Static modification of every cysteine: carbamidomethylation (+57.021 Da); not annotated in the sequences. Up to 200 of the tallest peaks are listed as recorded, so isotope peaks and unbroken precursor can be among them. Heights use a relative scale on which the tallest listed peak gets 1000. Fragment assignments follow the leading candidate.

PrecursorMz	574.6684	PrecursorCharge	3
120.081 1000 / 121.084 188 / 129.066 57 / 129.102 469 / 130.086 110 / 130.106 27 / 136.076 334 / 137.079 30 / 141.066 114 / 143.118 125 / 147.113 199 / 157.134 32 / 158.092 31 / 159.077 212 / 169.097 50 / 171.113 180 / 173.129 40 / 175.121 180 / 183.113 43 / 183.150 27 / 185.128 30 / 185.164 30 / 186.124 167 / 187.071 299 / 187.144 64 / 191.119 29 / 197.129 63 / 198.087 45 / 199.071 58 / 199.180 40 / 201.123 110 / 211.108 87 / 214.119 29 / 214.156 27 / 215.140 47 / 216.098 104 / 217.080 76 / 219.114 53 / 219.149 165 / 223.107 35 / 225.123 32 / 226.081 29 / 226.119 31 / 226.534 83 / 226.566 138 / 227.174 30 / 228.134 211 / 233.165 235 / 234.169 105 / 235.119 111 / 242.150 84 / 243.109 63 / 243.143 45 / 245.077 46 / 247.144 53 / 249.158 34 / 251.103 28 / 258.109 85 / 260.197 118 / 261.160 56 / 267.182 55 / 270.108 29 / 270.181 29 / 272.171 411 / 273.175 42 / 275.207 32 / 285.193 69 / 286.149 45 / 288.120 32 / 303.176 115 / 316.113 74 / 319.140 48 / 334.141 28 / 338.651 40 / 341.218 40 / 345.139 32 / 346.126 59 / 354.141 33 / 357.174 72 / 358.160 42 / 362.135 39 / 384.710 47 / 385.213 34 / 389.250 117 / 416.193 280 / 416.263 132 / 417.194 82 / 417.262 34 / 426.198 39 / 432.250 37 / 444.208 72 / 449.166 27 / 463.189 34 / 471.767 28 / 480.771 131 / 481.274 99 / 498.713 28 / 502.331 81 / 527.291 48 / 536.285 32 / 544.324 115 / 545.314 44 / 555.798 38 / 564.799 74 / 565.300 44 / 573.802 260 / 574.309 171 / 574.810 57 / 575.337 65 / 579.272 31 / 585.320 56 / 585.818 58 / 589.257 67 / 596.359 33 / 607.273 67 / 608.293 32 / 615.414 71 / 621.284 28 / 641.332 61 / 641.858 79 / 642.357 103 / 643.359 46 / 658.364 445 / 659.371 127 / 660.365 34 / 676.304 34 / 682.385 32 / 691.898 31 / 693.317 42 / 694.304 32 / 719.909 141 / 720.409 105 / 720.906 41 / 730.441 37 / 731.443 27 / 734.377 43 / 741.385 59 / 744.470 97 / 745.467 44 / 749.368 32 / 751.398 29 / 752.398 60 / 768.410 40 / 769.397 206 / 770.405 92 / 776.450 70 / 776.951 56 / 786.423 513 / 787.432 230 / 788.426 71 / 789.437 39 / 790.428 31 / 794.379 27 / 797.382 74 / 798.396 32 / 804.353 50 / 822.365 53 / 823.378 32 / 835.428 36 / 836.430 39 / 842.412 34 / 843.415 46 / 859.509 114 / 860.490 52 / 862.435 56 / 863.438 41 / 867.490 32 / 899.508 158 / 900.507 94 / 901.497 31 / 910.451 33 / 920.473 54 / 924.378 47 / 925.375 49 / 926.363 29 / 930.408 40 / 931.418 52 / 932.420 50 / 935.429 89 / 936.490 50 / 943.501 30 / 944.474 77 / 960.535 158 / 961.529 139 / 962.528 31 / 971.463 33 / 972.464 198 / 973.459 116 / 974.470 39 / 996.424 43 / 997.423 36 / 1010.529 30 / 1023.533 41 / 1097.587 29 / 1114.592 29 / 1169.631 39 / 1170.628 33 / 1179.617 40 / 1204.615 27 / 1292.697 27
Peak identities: 147.113 [y1]; 260.197 [y2]; 432.250 [y4]; 730.441 [y7]; 1169.631 [y11]; 585.320 [y11++]; 641.858 [y12++]; 719.909 [y14++]; 776.450 [y15++]; 171.113 [b2]; 341.218 [b4]; 129.102 [y1-H2O]; 130.086 [y1-NH3]; 682.385 [y13-H2O++]; 143.118 [a2]; 130.106 [y1-H2O isotope]; 585.818 [y11++ isotope]; 642.357 [y12++ isotope]; 720.409 [y14++ isotope]; 720.906 [y14++ 2nd isotope]; 731.443 [y7 isotope]; 776.951 [y15++ isotope]; 1170.628 [y11 isotope]
Interpretation: VALGVLSNTHGLKGDLK, probability 0.90
Chemical formula: C76H132N22O23 | Calculated mass: 1720.9836 Da | Matched intensity: 13% | Bonds covered: 9 of 16 | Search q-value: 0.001 | Protein match: Ribosome maturation factor RimM (rimM, H9UBZ2) | Residues: 13-29 | Species: Fervidobacterium pennivorans | Residues whose order the peaks leave open: V1-A2, S7-H10, G11-K13, G14-D15

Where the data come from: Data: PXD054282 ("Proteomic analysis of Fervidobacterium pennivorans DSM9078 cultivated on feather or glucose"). Organism of origin: Fervidobacterium pennivorans DSM 9078. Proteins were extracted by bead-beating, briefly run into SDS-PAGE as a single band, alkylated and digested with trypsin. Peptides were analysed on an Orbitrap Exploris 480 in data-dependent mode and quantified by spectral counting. The sample: strain: DSM 9078; genome: CP003260. The peptides result from digestion with trypsin. What were the spectra measured on? Orbitrap Exploris 480.